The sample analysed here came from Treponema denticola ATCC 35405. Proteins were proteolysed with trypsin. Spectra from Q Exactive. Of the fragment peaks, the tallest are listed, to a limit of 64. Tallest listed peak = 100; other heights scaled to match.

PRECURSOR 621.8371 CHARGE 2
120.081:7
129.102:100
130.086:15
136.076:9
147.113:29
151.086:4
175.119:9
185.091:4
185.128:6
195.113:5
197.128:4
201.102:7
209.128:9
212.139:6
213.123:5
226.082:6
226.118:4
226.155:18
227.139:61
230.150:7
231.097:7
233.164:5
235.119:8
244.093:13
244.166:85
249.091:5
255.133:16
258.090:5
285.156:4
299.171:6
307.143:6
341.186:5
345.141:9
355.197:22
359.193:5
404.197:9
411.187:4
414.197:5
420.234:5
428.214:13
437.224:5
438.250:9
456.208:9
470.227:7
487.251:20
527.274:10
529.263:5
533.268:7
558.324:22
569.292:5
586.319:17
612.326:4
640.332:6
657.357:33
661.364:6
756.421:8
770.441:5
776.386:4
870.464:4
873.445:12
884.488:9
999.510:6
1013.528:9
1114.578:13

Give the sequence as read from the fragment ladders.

The precursor at m/z 621.8371, charge 2+, has a neutral mass of 1241.660 Da.

Start at 19.018 (water plus a proton) and follow the y series from the C-terminus:
y1 147.113: +128.095 = K
y2 244.166: +97.053 = P
y4 487.251: +243.085 = a gap (could be D + Q, or E + N, or G + W, in either order)
y(n) 770.441: +283.190 = unidentified residues
y(n) 884.488: +114.047 = N
y(n) 1013.528: +129.040 = E
y(n) 1114.578: +101.050 = T
End of the y ladder to MH+: 128.09 = K

The b series is read from the N-terminus and starts from a proton (1.007):
b2 230.150: +229.143 = a gap (could be K + T, in either order)
b3 359.193: +129.043 = E
b5 586.319: +227.126 = a gap (could be A + R, or L/I + N, or Q + V, in either order)
b6 657.357: +71.038 = A
b7 756.421: +99.064 = V
b8 870.464: +114.043 = N
b9 999.510: +129.046 = E
Gap between the last b ion and the whole peptide (MH+, less water): 225.15 = a gap (could be K + P, in either order)

Between the cleavages of b 586.319 and y 770.441, by the precursor mass: 113.09 = L/I

Matched to KTENIAVNEPK, 1241.662 Da calc. The ladders do not distinguish L from I.

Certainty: 99%
Ions assigned: 129.102 = y1-H2O, 244.166 = y2, 227.139 = y2-NH3, 657.357 = b6, 147.113 = y1, 355.197 = y3-H2O, 558.324 = a5, 487.251 = y4, 226.155 = y2-H2O, 586.319 = b5, 130.086 = y1-NH3, 428.214 = internal ENIA, 244.093 = internal EN, 1114.578 = y10, 884.488 = y8, 1013.528 = y9, 345.141 = internal TEN, 456.208 = b4-NH3, 756.421 = b7, 231.097 = internal TE, 230.150 = b2, 470.227 = y4-NH3, 299.171 = internal NIA, 226.082 = internal EN-H2O, 999.510 = b9, 185.128 = internal IA, 212.139 = b2-H2O, 640.332 = b6-NH3, 569.292 = b5-NH3, 341.186 = b3-H2O, 213.123 = b2-NH3, 414.197 = internal AVNE, 770.441 = y7, 359.193 = b3, 285.156 = internal AVN, 870.464 = b8